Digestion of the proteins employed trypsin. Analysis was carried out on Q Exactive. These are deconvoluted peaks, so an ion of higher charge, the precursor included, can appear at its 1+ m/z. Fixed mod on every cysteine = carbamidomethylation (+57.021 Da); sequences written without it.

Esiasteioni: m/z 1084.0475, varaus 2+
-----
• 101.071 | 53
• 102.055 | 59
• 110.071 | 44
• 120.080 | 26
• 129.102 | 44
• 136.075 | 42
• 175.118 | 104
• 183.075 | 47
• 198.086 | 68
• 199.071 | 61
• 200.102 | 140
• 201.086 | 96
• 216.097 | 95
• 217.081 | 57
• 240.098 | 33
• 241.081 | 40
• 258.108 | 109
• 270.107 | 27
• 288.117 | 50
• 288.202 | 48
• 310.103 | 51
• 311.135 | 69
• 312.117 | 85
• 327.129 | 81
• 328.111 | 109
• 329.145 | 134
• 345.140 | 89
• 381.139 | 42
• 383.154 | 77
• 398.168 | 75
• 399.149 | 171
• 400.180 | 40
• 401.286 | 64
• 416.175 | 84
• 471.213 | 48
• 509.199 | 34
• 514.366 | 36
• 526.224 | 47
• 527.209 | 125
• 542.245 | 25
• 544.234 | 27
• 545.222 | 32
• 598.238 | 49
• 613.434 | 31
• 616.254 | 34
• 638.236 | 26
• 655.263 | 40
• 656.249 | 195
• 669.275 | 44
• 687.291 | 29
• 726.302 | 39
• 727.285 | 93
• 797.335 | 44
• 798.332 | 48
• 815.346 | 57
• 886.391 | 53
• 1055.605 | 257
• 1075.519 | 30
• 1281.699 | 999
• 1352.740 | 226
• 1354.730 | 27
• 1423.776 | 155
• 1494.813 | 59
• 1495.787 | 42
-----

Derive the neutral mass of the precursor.
First m/z − 1.00728, then × 2: 2166.080 Da.

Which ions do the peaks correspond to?
175.118: y1 +R, 288.202: y2 +L, 401.286: y3 +L, 514.366: y4 +L, 613.434: y5 +V, 1055.605: y9, 1281.699: y11 +PE, 1352.740: y12 +A, 1423.776: y13 +A, 1494.813: y14 +A, 216.097: b2 +QS, 345.140: b3 +E, 416.175: b4 +A, 544.234: b5 +Q, 815.346: b8 +EAA, 886.391: b9 +A, 198.086: b2-H2O, 199.071: b2-NH3, 327.129: b3-H2O, 328.111: b3-NH3, 398.168: b4-H2O, 399.149: b4-NH3, 526.224: b5-H2O, 527.209: b5-NH3, 655.263: b6-H2O, 656.249: b6-NH3, 726.302: b7-H2O, 727.285: b7-NH3, 797.335: b8-H2O, 798.332: b8-NH3, 101.071: a1, 1075.519: prec-NH3++, 183.075: internal-EA-H2O, 200.102: internal-AQ, 201.086: internal-EA, 217.081: internal-SE, 240.098: internal-QE-H2O, 258.108: internal-QE, 270.107: internal-SEA-H2O, 288.117: internal-SEA, 311.135: internal-EAQ-H2O, 329.145: internal-EAQ, 400.180: internal-AQEA, 542.245: internal-PSEEV, 102.055: imm E

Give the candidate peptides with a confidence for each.
QSEAQEAAAPEPSEEVLLLR
Assignment confidence: high

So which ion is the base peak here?
m/z 1281.699 is labelled y11, which refers to the last 11 residues (PEPSEEVLLLR), charge 1+.

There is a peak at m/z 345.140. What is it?
For m/z 345.140, the assignment is b3: the first 3 residues (QSE), charge 1+.

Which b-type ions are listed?
b2, b3, b4, b5, b8 and b9.